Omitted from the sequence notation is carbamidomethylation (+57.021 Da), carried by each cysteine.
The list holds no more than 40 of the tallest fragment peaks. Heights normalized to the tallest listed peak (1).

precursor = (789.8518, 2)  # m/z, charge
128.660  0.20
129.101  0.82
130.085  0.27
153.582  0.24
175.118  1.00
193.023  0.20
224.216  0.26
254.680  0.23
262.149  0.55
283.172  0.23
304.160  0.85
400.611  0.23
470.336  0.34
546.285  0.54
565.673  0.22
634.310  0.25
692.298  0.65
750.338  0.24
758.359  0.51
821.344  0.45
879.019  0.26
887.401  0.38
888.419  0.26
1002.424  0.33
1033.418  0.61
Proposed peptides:
1. SGERFDEPDLEER - 99%
PTMs: none | Formula: C65H99N19O27 | Bonds covered: 6 of 12 | From protein: Elongation factor P (efp, A0A0K2GC09) | Precursor neutral mass: 1577.689 Da
Peak assignments:
128.660  0.20 = ?
129.101  0.82 = ?
130.085  0.27 = ?
153.582  0.24 = ?
175.118  1.00 = y1
193.023  0.20 = ?
224.216  0.26 = ?
254.680  0.23 = ?
262.149  0.55 = ?
283.172  0.23 = ?
304.160  0.85 = y2
400.611  0.23 = ?
470.336  0.34 = ?
546.285  0.54 = y4
565.673  0.22 = ?
634.310  0.25 = ?
692.298  0.65 = b6
750.338  0.24 = ?
758.359  0.51 = y6
821.344  0.45 = b7
879.019  0.26 = ?
887.401  0.38 = y7
888.419  0.26 = ?
1002.424  0.33 = y8
1033.418  0.61 = b9

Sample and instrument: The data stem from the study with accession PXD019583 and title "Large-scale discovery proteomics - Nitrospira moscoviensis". The specimen is from Nitrospira moscoviensis. Sample conditions: run type: fraction series; strain: M-1; genome: NZ_CP011801.1; material: cells; medium: NOB mineral salts medium with nitrite; setting: membrane bioreactor, steady state; extract: soluble protein fraction, high pH reversed-phase fractionated; fraction: high pH fraction 8. The peptides result from digestion with trypsin. Acquisition was done on Q Exactive.